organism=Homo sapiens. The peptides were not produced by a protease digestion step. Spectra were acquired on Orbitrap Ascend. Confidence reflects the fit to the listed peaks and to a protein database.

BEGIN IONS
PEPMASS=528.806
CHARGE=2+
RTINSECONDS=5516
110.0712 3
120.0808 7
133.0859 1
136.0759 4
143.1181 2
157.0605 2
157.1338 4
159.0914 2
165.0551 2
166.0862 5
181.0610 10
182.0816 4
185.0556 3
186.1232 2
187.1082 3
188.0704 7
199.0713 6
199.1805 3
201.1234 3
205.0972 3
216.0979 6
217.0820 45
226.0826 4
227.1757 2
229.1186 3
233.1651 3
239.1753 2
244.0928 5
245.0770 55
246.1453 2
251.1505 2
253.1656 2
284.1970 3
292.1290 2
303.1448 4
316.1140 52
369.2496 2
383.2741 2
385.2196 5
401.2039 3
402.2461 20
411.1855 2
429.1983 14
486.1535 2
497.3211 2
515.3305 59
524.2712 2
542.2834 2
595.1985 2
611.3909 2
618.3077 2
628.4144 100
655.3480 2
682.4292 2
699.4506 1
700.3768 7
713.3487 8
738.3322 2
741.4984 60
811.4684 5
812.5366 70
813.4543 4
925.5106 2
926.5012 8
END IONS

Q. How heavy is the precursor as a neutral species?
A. From (m/z − 1.00728) × 2 we get 1055.597 Da.

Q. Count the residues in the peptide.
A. Its length is 9 residues.

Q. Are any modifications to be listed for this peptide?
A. The answer is no.

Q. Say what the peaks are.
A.
628.4144: y5+
812.5366: y7+
741.4984: y6+
515.3305: y4+
245.0770: b2+
316.1140: b3+
217.0820: a2+
402.2461: y3+
429.1983: b4+
811.4684: b7+
385.2196: y3-NH3+
229.1186: y2-NH3+
199.1805: internal-LL-CO
401.2039: a4+
411.1855: b4-H2O+
542.2834: b5+
227.1757: internal-LL
383.2741: internal-LIR
497.3211: y4-H2O+
611.3909: y5-NH3+
925.5106: b8+
246.1453: y2+
524.2712: b5-H2O+

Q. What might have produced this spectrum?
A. DEALLIRNL
Match confidence: 99%